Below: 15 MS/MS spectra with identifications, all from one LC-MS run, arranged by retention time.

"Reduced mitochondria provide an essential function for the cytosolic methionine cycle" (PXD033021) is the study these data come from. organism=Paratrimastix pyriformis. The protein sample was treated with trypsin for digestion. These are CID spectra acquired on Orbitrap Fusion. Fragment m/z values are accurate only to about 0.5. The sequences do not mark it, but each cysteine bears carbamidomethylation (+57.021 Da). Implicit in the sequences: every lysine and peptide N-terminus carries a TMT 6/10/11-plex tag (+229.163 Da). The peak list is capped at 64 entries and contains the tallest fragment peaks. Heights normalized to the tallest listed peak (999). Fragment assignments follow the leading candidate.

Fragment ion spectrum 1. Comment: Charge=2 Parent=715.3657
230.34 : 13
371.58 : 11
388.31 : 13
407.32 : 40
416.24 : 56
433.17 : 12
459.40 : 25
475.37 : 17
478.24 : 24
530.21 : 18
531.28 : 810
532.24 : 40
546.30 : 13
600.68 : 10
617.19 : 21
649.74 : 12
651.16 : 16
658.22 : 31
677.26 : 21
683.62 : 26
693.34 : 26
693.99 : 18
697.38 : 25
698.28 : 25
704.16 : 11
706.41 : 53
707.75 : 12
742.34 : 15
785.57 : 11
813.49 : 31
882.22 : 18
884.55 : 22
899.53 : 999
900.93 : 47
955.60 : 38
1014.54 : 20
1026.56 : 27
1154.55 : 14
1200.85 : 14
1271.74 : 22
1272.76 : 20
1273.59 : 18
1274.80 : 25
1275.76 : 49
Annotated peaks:
y(9) 899.53
b(3) 531.28
b(2) 416.24
precursor-H2O²⁺ 706.41
b(3) iso1 532.24
b(8) 955.60
b(6) 813.49
b(9) 1026.56
b(7) 884.55
y(10) 1014.54
a(2) 388.31
y(5) 546.30
Proposed sequence: GEDPNAAAAQTR 0.99
Elemental formula: C55[13C]4H97N18[15N]O22 | Calculated mass: 1428.7160 Da | Backbone bonds with an ion: 6 of 11 | Source protein: UPF0769 protein C21orf59 (PAPYR_7799, A0ABQ8UFH2)

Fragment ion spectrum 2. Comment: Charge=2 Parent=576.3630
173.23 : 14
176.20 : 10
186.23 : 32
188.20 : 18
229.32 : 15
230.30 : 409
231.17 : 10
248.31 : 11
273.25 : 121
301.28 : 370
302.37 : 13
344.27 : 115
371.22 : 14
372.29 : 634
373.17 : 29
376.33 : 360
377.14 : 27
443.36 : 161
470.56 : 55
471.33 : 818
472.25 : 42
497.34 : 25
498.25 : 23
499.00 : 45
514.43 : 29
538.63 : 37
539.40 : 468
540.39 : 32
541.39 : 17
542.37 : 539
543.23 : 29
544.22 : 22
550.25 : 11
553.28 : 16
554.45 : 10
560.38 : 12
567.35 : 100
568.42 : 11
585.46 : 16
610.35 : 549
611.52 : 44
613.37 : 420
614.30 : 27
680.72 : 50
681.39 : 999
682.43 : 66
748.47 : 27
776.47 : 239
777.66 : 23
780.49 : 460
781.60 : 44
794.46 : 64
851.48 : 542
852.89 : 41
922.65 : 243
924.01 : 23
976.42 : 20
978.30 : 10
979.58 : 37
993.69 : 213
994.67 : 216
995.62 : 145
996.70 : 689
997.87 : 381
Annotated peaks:
y(4) 681.39
b(3) 471.33
b(2) 372.29
y(3) 610.35
y(6) 851.48
b(4) 542.37
y(2) 539.40
y(5) 780.49
b(5) 613.37
b(1) 301.28
y(1) 376.33
b(6) 776.47
a(3) 443.36
a(1) 273.25
a(2) 344.27
precursor-H2O²⁺ 567.35
y(4) iso1 682.43
y(3) iso1 611.52
y(5) iso1 781.60
b(3) iso1 472.25
y(2) iso1 540.39
b(4) iso1 543.23
b(2) iso1 373.17
a(4) 514.43
b(5) iso1 614.30
a(6) 748.47
y(1) iso1 377.14
b(6) iso1 777.66
Proposed sequence: AAVAAYK 0.99
Elemental formula: C48[13C]8H92N10[15N]2O13 | Calculated mass: 1150.7116 Da | Backbone bonds with an ion: 6 of 6 | Source protein: YgeY family selenium metabolism-linked hydrolase (PAPYR_7431, A0ABQ8UGZ3)

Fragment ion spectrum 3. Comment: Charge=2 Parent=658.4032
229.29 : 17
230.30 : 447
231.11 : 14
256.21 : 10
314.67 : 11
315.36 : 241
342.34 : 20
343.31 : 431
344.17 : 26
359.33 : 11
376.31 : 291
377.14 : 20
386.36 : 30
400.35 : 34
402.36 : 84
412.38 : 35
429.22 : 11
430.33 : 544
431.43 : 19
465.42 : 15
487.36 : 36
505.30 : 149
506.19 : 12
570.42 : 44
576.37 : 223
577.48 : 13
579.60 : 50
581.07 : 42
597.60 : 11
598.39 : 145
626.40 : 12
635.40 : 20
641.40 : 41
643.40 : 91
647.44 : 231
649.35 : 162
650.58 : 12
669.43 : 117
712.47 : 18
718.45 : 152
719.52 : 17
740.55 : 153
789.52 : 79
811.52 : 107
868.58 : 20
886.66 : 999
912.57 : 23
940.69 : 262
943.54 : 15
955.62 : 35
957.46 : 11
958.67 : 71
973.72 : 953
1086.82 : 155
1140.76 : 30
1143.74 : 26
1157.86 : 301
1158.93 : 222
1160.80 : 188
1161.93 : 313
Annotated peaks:
y(7) 886.66
y(8) 973.72
b(2) 430.33
b(1) 343.31
y(1) 376.31
b(8) 940.69
a(1) or y(4)-H2O²⁺ 315.36
y(4) 647.44
y(3) 576.37
precursor-H2O²⁺ 649.35
b(6) 740.55
y(5) 718.45
y(2) 505.30
b(4) 598.39
b(5) 669.43
b(7) 811.52
a(2) 402.36
y(6) 789.52
a(4) 570.42
a(5) 641.40
y(8)-H2O 955.62
b(2)-H2O 412.38
y(6)-H2O²⁺ 386.36
a(8) 912.57
y(1) iso1 377.14
y(7)-H2O 868.58
b(2) iso1 431.43
y(5) iso1 719.52
y(3) iso1 577.48
y(2) iso1 506.19
Proposed sequence: ISPAAAAEK 0.99
Elemental formula: C53[13C]8H104N12[15N]2O17 | Calculated mass: 1314.7913 Da | Backbone bonds with an ion: 8 of 8 | Source protein: Reticulon domain-containing protein (PAPYR_5710, A0ABQ8UGZ4)

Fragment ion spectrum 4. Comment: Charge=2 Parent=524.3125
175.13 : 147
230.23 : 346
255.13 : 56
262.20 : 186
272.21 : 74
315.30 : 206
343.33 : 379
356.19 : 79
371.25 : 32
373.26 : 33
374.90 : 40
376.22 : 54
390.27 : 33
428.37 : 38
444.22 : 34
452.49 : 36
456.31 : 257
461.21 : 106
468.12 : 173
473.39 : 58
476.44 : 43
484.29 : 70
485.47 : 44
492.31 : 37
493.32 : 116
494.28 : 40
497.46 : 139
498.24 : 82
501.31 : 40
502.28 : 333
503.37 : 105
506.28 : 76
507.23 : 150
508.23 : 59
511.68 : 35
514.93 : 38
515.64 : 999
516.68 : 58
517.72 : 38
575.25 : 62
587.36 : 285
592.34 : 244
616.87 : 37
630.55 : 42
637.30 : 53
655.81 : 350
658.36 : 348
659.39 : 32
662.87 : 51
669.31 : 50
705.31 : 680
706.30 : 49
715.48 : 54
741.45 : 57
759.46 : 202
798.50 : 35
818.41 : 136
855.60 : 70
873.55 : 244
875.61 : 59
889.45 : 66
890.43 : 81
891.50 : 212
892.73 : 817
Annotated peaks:
precursor-H2O²⁺ 515.64
y(6) 705.31
b(1) 343.33
b(4) 658.36
b(3) 587.36
b(2) 456.31
y(5) 592.34
b(6) 873.55
a(1) 315.30
b(5) 759.46
y(1) 175.13
y(4) 461.21
y(2)-NH3 272.21
y(5)-NH3 575.25
b(5)-H2O 741.45
y(6) iso1 706.30
a(2) 428.37
y(4)-NH3 444.22
y(3) 390.27
y(3)-NH3 373.26
b(4) iso1 659.39
Proposed sequence: ILMATNR 0.99
Elemental formula: C42[13C]4H83N12[15N]O12S | Calculated mass: 1046.6109 Da | Backbone bonds with an ion: 6 of 6 | Source protein: 26S proteasome regulatory subunit 8 (PAPYR_6865, A0ABQ8UED2)

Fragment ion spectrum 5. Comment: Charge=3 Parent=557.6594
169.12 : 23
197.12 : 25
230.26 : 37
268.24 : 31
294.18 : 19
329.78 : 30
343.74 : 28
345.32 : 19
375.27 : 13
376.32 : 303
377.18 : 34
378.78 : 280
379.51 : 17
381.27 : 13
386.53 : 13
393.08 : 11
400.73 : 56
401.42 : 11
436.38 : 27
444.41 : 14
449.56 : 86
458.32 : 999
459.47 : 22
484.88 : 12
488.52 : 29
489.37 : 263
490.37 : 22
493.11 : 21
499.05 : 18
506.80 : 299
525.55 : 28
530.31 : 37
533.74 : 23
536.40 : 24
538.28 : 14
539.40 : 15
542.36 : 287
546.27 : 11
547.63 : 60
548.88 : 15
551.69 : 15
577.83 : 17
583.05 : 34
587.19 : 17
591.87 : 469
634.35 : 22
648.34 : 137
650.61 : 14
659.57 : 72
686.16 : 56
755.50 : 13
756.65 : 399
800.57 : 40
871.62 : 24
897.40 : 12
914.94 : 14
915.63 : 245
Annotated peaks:
b(6)²⁺ 458.32
b(9)²⁺ 591.87
y(5) 756.65
y(1) 376.32
b(7)²⁺ 506.80
y(3)-H2O 542.36
y(5)²⁺ 378.78
y(2) 489.37
b(6) 915.63
b(10)²⁺ 648.34
b(6)-H2O²⁺ 449.56
y(4) 659.57
b(5)²⁺ 400.73
b(5) 800.57
b(2) 530.31
y(1) iso1 377.18
b(9)-H2O²⁺ 583.05
b(4)²⁺ 343.74
y(6)²⁺ 436.38
y(6) 871.62
y(2) iso1 490.37
Proposed sequence: YHGVNDPVAIK 0.99
Elemental formula: C71[13C]8H125N17[15N]2O20 | Calculated mass: 1669.9557 Da | Backbone bonds with an ion: 7 of 10 | Source protein: Pre-mRNA-splicing factor RBM22 (PAPYR_4879, A0ABQ8UN12)

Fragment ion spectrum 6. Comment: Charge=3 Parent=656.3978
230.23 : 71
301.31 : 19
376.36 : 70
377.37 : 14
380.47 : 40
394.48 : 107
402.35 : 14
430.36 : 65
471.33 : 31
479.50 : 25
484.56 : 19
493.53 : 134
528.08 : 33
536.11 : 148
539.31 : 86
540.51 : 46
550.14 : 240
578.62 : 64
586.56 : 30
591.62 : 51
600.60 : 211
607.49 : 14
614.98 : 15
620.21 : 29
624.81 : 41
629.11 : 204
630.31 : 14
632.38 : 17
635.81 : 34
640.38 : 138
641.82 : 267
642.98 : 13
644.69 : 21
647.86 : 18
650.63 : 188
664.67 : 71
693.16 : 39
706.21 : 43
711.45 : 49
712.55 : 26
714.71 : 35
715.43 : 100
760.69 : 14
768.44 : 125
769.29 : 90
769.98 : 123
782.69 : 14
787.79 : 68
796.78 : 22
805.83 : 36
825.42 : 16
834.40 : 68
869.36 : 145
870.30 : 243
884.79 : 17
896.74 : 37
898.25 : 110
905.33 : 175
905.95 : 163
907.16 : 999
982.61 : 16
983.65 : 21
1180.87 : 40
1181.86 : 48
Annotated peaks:
b(6)²⁺ 550.14
b(7)²⁺ 600.60
b(8)²⁺ 629.11
precursor-H2O³⁺ 650.63
y(6) 869.36
y(3) 640.38
b(5)²⁺ 493.53
y(5) 768.44
b(3)²⁺ 394.48
b(10)²⁺ 715.43
y(2) 539.31
b(9)²⁺ 664.67
y(1) 376.36
b(2) 430.36
y(4) 711.45
y(9) 1180.87
y(4) iso1 712.55
b(11)²⁺ 796.78
y(7) 982.61
y(1) iso1 377.37
Proposed sequence: AEKPTLTGATYK 0.99
Elemental formula: C81[13C]12H154N17[15N]3O25 | Calculated mass: 1966.1708 Da | Backbone bonds with an ion: 9 of 11 | Source protein: Nucleolar protein 1 (PAPYR_1303, A0ABQ8UXL4)

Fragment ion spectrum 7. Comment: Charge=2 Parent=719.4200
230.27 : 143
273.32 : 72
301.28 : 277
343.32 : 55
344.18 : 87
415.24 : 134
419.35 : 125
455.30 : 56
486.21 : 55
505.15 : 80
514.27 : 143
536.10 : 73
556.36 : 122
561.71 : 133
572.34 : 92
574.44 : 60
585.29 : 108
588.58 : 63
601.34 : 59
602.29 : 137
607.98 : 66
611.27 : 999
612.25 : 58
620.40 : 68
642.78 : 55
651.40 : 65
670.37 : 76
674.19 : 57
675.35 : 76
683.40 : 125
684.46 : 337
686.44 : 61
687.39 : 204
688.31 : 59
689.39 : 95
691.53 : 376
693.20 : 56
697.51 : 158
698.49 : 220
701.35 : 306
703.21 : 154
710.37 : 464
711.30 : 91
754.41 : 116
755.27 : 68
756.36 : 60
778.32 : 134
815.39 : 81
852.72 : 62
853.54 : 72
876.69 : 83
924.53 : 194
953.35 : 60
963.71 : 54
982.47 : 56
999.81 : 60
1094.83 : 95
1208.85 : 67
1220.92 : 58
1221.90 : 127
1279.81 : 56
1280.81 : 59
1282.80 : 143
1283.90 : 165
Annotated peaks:
precursor-H2O²⁺ 710.37
b(5) 684.46
y(6) 924.53
b(3) 514.27
b(2) 415.24
y(3) 683.40
y(4) 754.41
b(4) 585.29
b(1) 344.18
y(5) 853.54
y(4) iso1 755.27
Proposed sequence: NAVAVAFCK 0.99
Elemental formula: C59[13C]8H110N14[15N]2O16S | Calculated mass: 1436.8216 Da | Backbone bonds with an ion: 6 of 8 | Source protein: 40S ribosomal protein S16-1 (PAPYR_5594, A0ABQ8UHB8)

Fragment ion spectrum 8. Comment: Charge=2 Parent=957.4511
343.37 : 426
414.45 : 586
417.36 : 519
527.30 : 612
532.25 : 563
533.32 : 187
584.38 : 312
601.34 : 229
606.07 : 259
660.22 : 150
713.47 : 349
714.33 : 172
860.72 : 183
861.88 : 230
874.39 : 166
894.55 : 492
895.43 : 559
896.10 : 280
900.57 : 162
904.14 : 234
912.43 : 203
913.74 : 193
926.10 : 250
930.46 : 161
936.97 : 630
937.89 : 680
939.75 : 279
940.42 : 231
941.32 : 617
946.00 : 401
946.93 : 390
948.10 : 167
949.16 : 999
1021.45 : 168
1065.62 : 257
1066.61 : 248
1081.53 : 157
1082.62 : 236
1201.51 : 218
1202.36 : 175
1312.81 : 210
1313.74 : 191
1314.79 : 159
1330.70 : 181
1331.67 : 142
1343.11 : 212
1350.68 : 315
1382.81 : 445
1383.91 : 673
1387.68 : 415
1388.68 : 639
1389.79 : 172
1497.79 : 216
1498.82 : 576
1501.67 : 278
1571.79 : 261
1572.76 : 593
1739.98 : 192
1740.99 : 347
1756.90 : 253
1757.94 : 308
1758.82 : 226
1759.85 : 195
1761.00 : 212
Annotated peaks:
b(3) 527.30
b(2) 414.45
y(4) 532.25
y(3) 417.36
y(7) 894.55
b(10) 1382.81
b(1) 343.37
y(11) 1387.68
b(5) 713.47
b(4) 584.38
y(13) 1571.79
y(9)²⁺ 601.34
y(9) 1201.51
b(11) 1497.79
b(13) 1739.98
y(4) iso1 533.32
b(6) 860.72
y(10) 1330.70
y(9) iso1 1202.36
b(5) iso1 714.33
y(10) iso1 1331.67
Proposed sequence: LAIGEFCSCDDLER 0.99
Elemental formula: C77[13C]4H129N20[15N]O28S2 | Calculated mass: 1912.8862 Da | Backbone bonds with an ion: 10 of 13 | Source protein: Long chain acyl-CoA synthetase 7 (PAPYR_4319, A0ABQ8UPX8)

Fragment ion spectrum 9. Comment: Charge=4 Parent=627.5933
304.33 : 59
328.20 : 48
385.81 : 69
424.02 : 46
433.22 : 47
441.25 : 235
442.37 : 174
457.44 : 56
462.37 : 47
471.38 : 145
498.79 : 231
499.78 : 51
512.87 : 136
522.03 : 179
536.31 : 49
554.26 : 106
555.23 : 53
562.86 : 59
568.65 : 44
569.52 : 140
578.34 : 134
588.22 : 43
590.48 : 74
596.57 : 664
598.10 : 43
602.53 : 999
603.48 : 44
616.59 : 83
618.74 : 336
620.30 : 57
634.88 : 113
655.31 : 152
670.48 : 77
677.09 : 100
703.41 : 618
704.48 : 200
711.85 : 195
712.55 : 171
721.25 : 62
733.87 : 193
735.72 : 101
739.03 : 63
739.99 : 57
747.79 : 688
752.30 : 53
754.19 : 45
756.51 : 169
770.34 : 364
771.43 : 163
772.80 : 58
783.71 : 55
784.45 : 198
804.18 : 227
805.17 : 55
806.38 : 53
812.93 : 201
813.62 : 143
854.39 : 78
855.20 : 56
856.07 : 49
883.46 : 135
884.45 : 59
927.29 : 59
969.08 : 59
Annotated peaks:
y(16)³⁺ 602.53
b(4) 703.41
y(6) 770.34
y(3) 441.25
y(8)²⁺ 498.79
b(13)²⁺ 812.93
b(4) iso1 704.48
y(14)²⁺ 784.45
y(13)²⁺ 733.87
b(7)²⁺ 522.03
b(12)²⁺ 756.51
y(6) iso1 771.43
y(5) 655.31
b(6)²⁺ 471.38
y(7) 883.46
b(8)²⁺ 578.34
y(4) 554.26
b(18)³⁺ 735.72
y(12)²⁺ 677.09
b(10)²⁺ 670.48
y(7) iso1 884.45
y(11)²⁺ 620.30
y(4)-H2O 536.31
y(5)²⁺ 328.20
b(3) 588.22
Proposed sequence: QVMDTHTLIATALLDTIHER 0.99
Elemental formula: C106[13C]4H184N29[15N]O34S | Calculated mass: 2506.3416 Da | Backbone bonds with an ion: 14 of 19 | Source protein: Sec1-like protein (PAPYR_4710, A0ABQ8UJK4)

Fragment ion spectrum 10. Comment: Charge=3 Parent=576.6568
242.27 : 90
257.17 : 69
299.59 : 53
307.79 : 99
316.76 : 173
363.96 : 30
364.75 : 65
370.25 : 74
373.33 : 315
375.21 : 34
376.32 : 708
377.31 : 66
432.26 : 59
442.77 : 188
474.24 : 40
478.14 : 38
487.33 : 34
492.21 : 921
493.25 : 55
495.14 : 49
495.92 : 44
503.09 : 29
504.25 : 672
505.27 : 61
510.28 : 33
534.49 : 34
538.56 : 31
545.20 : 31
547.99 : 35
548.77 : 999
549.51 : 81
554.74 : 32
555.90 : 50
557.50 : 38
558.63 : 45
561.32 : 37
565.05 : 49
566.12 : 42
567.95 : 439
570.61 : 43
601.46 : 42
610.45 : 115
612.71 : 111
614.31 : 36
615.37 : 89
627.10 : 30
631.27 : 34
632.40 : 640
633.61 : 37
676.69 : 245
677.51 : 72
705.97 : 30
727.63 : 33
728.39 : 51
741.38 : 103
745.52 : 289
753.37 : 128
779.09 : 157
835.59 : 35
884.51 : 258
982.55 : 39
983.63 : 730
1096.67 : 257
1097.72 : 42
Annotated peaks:
b(7)²⁺ 548.77
b(2) or b(6)²⁺ 492.21
b(6) 983.63
y(1) 376.32
y(2) 504.25
y(3) 632.40
y(4)²⁺ 373.33
y(4) 745.52
b(5) 884.51
b(7) 1096.67
b(9)²⁺ 676.69
b(5)²⁺ 442.77
y(3)²⁺ 316.76
b(4) 753.37
b(8)²⁺ 612.71
y(3)-NH3 615.37
y(1) iso1 377.31
y(2) iso1 505.27
b(7) iso1 1097.72
y(2)-NH3 487.33
Proposed sequence: DFFNMVIQQK 0.99
Elemental formula: C74[13C]8H128N16[15N]2O20S | Calculated mass: 1726.9482 Da | Backbone bonds with an ion: 6 of 9 | Source protein: Pre-mRNA-splicing factor RBM22 (PAPYR_4879, A0ABQ8UN12)

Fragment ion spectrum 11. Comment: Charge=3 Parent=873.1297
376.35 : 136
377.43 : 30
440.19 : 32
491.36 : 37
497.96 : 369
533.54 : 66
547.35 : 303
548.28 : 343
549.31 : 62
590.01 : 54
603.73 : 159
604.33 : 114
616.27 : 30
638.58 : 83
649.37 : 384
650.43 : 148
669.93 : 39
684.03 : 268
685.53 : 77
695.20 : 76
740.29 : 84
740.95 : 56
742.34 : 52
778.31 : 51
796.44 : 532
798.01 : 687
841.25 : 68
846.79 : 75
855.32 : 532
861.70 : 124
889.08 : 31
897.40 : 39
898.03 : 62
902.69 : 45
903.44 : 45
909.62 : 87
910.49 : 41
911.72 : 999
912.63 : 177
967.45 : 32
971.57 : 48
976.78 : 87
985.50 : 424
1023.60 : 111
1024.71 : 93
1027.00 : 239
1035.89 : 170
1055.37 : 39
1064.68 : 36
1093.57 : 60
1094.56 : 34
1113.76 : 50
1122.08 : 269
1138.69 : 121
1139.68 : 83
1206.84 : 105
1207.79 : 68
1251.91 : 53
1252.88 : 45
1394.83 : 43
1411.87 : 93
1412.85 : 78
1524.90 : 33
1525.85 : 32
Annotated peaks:
b(14)²⁺ 911.72
b(12)²⁺ 798.01
y(5) 796.44
b(13)²⁺ 855.32
b(15)²⁺ 985.50
y(4) 649.37
b(7)²⁺ 497.96
y(3) 548.28
b(8)²⁺ 547.35
b(10)²⁺ 684.03
b(16)-H2O²⁺ or b(16)-NH3²⁺ 1027.00
b(16)²⁺ 1035.89
b(9)²⁺ 603.73
y(4) iso1 650.43
y(1) 376.35
y(8) 1138.69
y(7) 1023.60
b(9) 1206.84
y(10) 1411.87
y(6) 909.62
b(11)²⁺ 740.29
y(8) iso1 1139.68
y(10) iso1 1412.85
b(4) 685.53
b(9) iso1 1207.79
y(3) iso1 549.31
b(8) 1093.57
y(9) 1251.91
b(5) 742.34
y(9) iso1 1252.88
b(14)-H2O²⁺ 902.69
y(6) iso1 910.49
y(2) 491.36
b(8) iso1 1094.56
y(11) 1524.90
y(11) iso1 1525.85
y(1) iso1 377.43
Proposed sequence: LVNEGHDVICLDNLFTGDK 0.99
Elemental formula: C109[13C]8H187N27[15N]2O36S | Calculated mass: 2616.3623 Da | Backbone bonds with an ion: 14 of 18 | Source protein: UDP-glucuronic acid decarboxylase 1 (PAPYR_10609, A0ABQ8U5L2)

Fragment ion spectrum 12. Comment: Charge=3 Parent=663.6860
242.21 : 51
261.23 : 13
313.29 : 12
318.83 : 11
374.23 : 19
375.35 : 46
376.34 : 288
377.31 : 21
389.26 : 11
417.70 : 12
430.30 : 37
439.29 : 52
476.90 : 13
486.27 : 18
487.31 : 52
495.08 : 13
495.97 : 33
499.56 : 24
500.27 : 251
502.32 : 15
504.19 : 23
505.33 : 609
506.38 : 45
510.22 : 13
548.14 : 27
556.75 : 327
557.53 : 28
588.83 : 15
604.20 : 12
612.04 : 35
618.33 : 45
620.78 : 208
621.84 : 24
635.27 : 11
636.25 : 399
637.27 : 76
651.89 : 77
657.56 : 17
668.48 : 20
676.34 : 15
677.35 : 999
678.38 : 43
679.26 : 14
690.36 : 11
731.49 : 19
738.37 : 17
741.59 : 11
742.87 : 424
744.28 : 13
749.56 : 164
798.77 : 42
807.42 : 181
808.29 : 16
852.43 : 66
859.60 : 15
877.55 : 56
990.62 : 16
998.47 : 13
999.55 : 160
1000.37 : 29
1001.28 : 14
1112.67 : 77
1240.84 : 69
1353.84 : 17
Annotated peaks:
b(9)²⁺ or y(9)²⁺ 677.35
y(2) 505.33
b(10)²⁺ 742.87
y(3) 636.25
b(7)²⁺ 556.75
y(1) 376.34
b(6)²⁺ 500.27
b(8)²⁺ 620.78
b(11)²⁺ 807.42
y(4) 749.56
b(6) 999.55
b(7) 1112.67
b(8) 1240.84
b(5) 852.43
y(5) 877.55
y(5)²⁺ 439.29
y(4)²⁺ 375.35
y(3)-H2O 618.33
y(2) iso1 506.38
b(8)-H2O²⁺ 612.04
y(6)²⁺ 495.97
b(6) iso1 1000.37
y(1) iso1 377.31
Proposed sequence: DYETNFLQLMEK 0.99
Elemental formula: C84[13C]8H143N17[15N]2O27S | Calculated mass: 1988.0331 Da | Backbone bonds with an ion: 7 of 11 | Source protein: 18S rRNA biogenesis protein (PAPYR_6717, A0ABQ8UEM5)

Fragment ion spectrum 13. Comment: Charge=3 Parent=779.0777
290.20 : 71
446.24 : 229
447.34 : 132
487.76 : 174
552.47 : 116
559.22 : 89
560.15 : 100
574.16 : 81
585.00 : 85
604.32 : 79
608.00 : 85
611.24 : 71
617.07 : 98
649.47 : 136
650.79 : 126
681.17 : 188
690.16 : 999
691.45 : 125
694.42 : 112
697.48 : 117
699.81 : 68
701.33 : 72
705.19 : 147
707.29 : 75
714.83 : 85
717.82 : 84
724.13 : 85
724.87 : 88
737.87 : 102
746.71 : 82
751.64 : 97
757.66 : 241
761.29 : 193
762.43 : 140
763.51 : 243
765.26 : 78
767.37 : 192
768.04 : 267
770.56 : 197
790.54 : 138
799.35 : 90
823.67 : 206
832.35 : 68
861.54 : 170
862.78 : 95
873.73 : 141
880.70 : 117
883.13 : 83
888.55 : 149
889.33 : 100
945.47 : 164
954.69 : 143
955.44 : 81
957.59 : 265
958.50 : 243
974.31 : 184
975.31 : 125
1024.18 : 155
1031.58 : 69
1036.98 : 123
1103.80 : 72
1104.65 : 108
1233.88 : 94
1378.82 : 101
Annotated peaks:
b(10)²⁺ or y(6) 690.16
y(9) 957.59
y(4) 446.24
b(13)²⁺ 823.67
b(12)²⁺ 767.37
b(10)-H2O²⁺ or y(12)²⁺ 681.17
b(16)²⁺ 974.31
b(6) 861.54
b(15)²⁺ 945.47
b(5) 790.54
y(10) 1104.65
y(13)²⁺ 737.87
b(10) 1378.82
y(11)²⁺ 617.07
y(5) 559.22
b(4) 604.32
y(14)-NH3²⁺ 765.26
b(8) 1103.80
y(2) 290.20
Proposed sequence: AGFVWAIEQM(+15.99)PGLMIGVDR 0.99
Elemental formula: C103[13C]4H168N25[15N]O28S2 | Calculated mass: 2334.2067 Da | Backbone bonds with an ion: 12 of 18 | Source protein: Phospholipase B-like (PAPYR_2975, A0ABQ8UNI6)

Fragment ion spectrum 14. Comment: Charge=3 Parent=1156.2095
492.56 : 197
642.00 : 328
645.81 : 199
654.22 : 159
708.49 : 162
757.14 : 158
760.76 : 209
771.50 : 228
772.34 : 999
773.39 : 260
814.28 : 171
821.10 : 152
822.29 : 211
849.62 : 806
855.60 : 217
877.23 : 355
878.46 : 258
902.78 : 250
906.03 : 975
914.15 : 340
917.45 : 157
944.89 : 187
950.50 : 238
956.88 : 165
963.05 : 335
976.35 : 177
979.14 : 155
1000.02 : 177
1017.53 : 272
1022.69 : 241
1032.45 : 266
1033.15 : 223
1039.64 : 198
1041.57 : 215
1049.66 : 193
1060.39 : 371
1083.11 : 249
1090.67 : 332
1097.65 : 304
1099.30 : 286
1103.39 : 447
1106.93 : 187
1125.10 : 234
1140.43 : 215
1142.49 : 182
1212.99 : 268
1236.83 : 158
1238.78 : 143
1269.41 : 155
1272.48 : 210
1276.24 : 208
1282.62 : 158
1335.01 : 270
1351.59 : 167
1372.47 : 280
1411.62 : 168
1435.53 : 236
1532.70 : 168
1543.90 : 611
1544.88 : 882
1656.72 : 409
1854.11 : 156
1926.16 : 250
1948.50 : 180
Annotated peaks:
b(14)²⁺ 906.03
b(13)²⁺ 849.62
y(13) 1543.90
y(14) 1656.72
y(16)²⁺ 914.15
y(17) 1926.16
b(7) 1022.69
b(17)²⁺ 1039.64
y(8)²⁺ 492.56
Proposed sequence: EQYTAEACVMEVGIIPGNYESFMSDLQR 0.90
Elemental formula: C147[13C]4H233N36[15N]O50S3 | Calculated mass: 3465.6094 Da | Backbone bonds with an ion: 8 of 27 | Source protein: rRNA metabolism protein (PAPYR_4666, A0ABQ8UPC4)

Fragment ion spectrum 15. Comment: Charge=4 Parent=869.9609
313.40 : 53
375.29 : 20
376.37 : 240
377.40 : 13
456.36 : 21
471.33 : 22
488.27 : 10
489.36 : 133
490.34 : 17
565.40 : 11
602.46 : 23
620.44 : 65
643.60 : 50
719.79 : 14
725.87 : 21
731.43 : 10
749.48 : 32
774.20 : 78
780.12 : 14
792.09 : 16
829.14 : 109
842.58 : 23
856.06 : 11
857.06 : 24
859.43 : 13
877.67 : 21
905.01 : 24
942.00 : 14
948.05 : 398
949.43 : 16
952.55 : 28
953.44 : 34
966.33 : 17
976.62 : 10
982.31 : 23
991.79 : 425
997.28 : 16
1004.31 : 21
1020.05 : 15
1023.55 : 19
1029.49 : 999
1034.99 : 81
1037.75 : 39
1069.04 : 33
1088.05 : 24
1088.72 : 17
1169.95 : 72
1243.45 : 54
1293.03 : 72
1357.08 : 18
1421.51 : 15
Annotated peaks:
y(14)²⁺ 948.05
y(1) 376.37
y(2) 489.36
b(22)²⁺ 1293.03
b(20)²⁺ 1169.95
b(21)²⁺ 1243.45
b(10)²⁺ 643.60
b(18)²⁺ 1037.75
b(16)²⁺ 952.55
b(14)²⁺ 842.58
y(2)-H2O 471.33
y(2) iso1 490.34
y(1) iso1 377.40
Proposed sequence: GQTWGGSLIRPEATGYGLTYFVQEM(+15.99)LK 0.95
Elemental formula: C153[13C]8H248N36[15N]2O45S | Calculated mass: 3475.8216 Da | Backbone bonds with an ion: 10 of 26